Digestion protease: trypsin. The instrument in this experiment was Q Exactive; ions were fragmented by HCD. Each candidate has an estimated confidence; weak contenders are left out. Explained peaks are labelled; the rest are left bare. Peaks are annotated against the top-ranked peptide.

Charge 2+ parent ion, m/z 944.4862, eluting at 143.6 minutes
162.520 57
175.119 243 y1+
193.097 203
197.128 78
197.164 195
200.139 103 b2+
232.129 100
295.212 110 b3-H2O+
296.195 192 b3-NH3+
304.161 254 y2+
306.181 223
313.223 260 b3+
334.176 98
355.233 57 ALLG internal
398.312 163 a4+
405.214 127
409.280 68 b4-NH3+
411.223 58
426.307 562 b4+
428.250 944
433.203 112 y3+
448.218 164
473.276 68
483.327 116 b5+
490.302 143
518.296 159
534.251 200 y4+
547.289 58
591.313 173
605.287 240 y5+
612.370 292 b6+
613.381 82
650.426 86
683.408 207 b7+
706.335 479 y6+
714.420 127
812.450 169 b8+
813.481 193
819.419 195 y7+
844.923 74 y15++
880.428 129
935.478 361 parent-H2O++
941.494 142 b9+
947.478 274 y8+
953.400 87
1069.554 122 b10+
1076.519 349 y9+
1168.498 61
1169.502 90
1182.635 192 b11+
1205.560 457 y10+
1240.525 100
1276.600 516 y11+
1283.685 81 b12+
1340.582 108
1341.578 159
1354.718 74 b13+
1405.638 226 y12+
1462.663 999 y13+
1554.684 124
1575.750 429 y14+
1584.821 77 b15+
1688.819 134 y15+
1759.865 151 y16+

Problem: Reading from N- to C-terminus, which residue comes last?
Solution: Arginine, R.

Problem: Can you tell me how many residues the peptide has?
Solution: Its length is 17 residues.

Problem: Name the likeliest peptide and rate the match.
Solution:
1. KALLGEAEEQITATEER (confidence 99%)

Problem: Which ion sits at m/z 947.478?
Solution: That's y8+ at m/z 947.478, in other words the last 8 residues (QITATEER), charge 1+.

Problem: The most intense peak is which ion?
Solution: m/z 1462.663 is assigned as y13+, that is, the last 13 residues (GEAEEQITATEER), charge 1+.

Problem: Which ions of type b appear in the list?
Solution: b2, b3, b4, b5, b6, b7, b8, b9, b10, b11, b12, b13 and b15.

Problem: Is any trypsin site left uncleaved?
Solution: 1 left uncut: after K1.